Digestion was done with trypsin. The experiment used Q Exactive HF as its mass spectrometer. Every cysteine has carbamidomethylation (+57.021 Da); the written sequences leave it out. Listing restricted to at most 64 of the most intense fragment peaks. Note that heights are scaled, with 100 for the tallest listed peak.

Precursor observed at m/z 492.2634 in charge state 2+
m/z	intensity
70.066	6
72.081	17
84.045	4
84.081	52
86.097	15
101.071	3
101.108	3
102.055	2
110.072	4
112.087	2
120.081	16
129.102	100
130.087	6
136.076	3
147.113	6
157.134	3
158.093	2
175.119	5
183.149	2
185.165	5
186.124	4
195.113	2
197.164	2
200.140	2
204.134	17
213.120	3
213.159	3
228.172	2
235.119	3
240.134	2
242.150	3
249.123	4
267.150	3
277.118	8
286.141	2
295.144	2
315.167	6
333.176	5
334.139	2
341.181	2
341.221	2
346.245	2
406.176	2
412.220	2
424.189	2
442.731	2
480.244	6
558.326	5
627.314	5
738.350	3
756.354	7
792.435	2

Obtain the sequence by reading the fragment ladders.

The 2+ precursor at m/z 492.2634 corresponds to a neutral mass of 982.512 Da.

In the y series, reading runs from the C-terminus and begins at water plus a proton (19.018):
y1 147.113: +128.095 = K
y2 204.134: +57.021 = G
y3 333.176: +129.042 = E
y4 480.244: +147.068 = F
y5 627.314: +147.070 = F
y6 756.354: +129.040 = E
Interval from the last y ion to the full peptide (MH+): 227.17 = perhaps K + V (order unknown)

These singly charged ions give only part of the sequence: {227.17}EFFEGK.

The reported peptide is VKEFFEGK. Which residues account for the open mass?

Gap 227.17 -> VK (227.163)
Whole peptide: calculated 982.512 Da, measured 982.512.

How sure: firm, 99%
Ion assignments:
72.081 → Imm-V
84.045 → Imm-E-H2O
84.081 → Imm-K-NH3
101.108 → Imm-K
102.055 → Imm-E
120.081 → Imm-F
129.102 → y1-H2O
130.087 → y1-NH3
147.113 → y1
186.124 → y2-H2O
204.134 → y2
228.172 → b2
315.167 → y3-H2O
333.176 → y3
334.139 → internal FEG
406.176 → internal EFF-H2O
424.189 → internal EFF
442.731 → y7 2+
480.244 → y4
627.314 → y5
738.350 → y6-H2O
756.354 → y6